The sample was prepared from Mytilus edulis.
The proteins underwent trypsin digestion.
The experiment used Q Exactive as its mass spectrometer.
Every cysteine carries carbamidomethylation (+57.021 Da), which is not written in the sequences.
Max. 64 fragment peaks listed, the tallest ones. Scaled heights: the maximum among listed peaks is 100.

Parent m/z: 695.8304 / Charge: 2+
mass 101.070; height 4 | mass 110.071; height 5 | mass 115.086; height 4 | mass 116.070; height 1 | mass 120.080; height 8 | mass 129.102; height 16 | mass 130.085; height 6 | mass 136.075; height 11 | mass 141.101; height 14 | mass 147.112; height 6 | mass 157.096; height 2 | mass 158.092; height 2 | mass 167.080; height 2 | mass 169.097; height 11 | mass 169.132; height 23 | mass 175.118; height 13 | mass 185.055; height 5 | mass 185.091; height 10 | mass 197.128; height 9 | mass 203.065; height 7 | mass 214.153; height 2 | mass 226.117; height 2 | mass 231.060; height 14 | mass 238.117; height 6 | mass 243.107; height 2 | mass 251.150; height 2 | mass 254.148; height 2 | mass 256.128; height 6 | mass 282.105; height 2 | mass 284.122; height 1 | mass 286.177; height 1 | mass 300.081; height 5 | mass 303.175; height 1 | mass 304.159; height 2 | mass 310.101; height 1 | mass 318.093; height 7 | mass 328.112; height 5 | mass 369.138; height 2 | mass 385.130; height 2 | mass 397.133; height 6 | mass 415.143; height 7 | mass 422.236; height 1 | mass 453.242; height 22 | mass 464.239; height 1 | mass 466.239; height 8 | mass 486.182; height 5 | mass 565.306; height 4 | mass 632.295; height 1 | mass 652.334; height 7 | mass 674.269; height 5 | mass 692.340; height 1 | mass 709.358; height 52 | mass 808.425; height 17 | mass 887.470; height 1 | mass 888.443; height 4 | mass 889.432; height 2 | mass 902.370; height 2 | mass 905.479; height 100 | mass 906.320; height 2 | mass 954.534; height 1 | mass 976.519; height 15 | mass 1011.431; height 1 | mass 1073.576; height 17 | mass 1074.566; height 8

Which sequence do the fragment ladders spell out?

In neutral form, the 2+ precursor at m/z 695.8304 has a mass of 1389.646 Da.

Beginning at water plus a proton (19.018), read the y ions from the C-terminus:
y1 175.118: +156.100 = R
y2 303.175: +128.057 = Q
y3 466.239: +163.064 = Y
y4 565.306: +99.067 = V
y5 652.334: +87.028 = S
y6 709.358: +57.024 = G
y7 808.425: +99.067 = V
y8 905.479: +97.054 = P
y9 976.519: +71.040 = A
y10 1073.576: +97.057 = P
MH+ - last y ion: 317.08 = a gap that this step does not resolve

Reading from the N-terminal end, the b series starts at a proton (1.007):
b2 231.060: +230.053 = tentatively D + D
b3 318.093: +87.033 = S
b4 415.143: +97.050 = P
b5 486.182: +71.039 = A

These singly charged ions give only part of the sequence: [230.053 Da]SPAPVGSVYQR.

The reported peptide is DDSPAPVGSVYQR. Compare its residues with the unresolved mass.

230.053: DD, 230.054 by calculation
The peptide's calculated mass is 1389.652 Da.

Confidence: 0.99
Marked peaks:
- 175.118: y1
- 303.175: y2
- 466.239: y3
- 565.306: y4
- 652.334: y5
- 709.358: y6
- 808.425: y7
- 905.479: y8
- 453.242: y8++
- 976.519: y9
- 1073.576: y10
- 231.060: b2
- 318.093: b3
- 415.143: b4
- 486.182: b5
- 158.092: y1-NH3
- 887.470: y8-H2O
- 888.443: y8-NH3
- 300.081: b3-H2O
- 397.133: b4-H2O
- 203.065: a2
- 129.102: int VG-CO
- 141.101: int PA-CO
- 157.096: int VG
- 167.080: int SP-H2O
- 169.097: int PA
- 169.132: int PV-CO
- 185.091: int SP
- 197.128: int PV
- 238.117: int SPA-H2O
- 254.148: int PVG
- 256.128: int SPA
- 422.236: int PAPVG
- 101.070: imm Q
- 136.075: imm Y